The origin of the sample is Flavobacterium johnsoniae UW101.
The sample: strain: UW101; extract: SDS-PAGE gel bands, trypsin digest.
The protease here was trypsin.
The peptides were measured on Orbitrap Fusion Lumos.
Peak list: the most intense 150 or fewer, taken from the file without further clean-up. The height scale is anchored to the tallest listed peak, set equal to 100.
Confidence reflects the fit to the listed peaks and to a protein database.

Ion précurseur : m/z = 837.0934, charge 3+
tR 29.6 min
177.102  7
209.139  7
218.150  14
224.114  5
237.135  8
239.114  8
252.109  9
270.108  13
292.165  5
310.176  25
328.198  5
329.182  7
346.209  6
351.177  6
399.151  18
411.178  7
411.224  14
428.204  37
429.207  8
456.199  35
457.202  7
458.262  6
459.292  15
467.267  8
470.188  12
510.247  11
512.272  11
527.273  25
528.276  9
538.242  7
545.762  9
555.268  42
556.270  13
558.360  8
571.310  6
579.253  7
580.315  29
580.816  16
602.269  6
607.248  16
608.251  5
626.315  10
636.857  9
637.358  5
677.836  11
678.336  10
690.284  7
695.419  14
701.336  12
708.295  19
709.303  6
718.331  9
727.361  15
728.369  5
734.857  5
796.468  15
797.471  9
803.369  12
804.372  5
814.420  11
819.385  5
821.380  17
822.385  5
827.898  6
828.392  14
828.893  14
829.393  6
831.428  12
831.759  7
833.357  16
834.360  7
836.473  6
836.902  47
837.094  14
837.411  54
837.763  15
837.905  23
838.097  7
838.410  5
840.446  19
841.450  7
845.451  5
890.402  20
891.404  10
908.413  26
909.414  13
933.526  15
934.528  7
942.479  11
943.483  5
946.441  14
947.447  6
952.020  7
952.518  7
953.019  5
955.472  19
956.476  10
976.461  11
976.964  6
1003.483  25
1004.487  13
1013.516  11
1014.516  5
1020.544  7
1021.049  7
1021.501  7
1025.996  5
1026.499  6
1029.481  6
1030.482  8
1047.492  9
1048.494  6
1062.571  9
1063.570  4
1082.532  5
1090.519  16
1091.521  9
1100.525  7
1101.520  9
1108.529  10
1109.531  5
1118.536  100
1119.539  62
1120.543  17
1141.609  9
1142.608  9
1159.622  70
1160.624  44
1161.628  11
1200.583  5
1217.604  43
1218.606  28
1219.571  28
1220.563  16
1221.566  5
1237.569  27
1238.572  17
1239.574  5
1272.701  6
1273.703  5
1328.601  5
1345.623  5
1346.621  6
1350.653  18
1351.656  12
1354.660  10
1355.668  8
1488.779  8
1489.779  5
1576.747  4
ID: [Delta:H(2)C(2)]-GGEEAHTLSISELPEHTHVLQAK [uncertain, 55%]
Fragment ions:
1159.62	y10+
1160.62	y10+ isotope
580.32	y10++
1237.57	b12+
908.41	b9+
1003.48	b10-H2O+
890.40	b9-H2O+
708.30	b7+
399.15	b4+
1350.65	b13+
1238.57	b12+ isotope
821.38	b8+
607.25	b6+
580.82	y10++ isotope
1090.52	b11-H2O+
459.29	y4+
796.47	y7+
933.53	y8+
218.15	y2+
837.09	precursor+++
695.42	y6+
1004.49	b10-H2O+ isotope
270.11	b3+
909.41	b9+ isotope
803.37	b8-H2O+
701.34	internal-PEHTHV
1351.66	b13+ isotope
470.19	b5+
976.46	b18++
1161.63	y10+ 2nd isotope
891.40	b9-H2O+ isotope
1108.53	b11+
636.86	y11++
1091.52	b11-H2O+ isotope
545.76	b11-H2O++
1062.57	y9+
797.47	y7+ isotope
1141.61	y10-H2O+
1142.61	y10-H2O+ isotope
239.11	internal-HT
1488.78	y13+
237.14	internal-HV
467.27	y8++
558.36	y5+
952.02	y17++
1020.54	y18++
329.18	y3-NH3+
952.52	y17++ isotope
934.53	y8+ isotope
1021.05	y18++ isotope
690.28	b7-H2O+
579.25	a6+
209.14	internal-HV-CO
1021.50	b10+
1272.70	y11+
1026.50	b19++ isotope
458.26	y8-H2O++
571.31	y10-H2O++
976.96	b18++ isotope
346.21	y3+
602.27	internal-PEHTH
709.30	b7+ isotope
1026.00	b19++
1239.57	b12+ 2nd isotope
328.20	y3-H2O+
804.37	b8-H2O+ isotope
1489.78	y13+ isotope
608.25	b6+ isotope
1273.70	y11+ isotope
822.39	b8+ isotope
1082.53	b20++
1109.53	b11+ isotope
953.02	y17++ 2nd isotope
637.36	y11++ isotope
1576.75	b15+
1063.57	y9+ isotope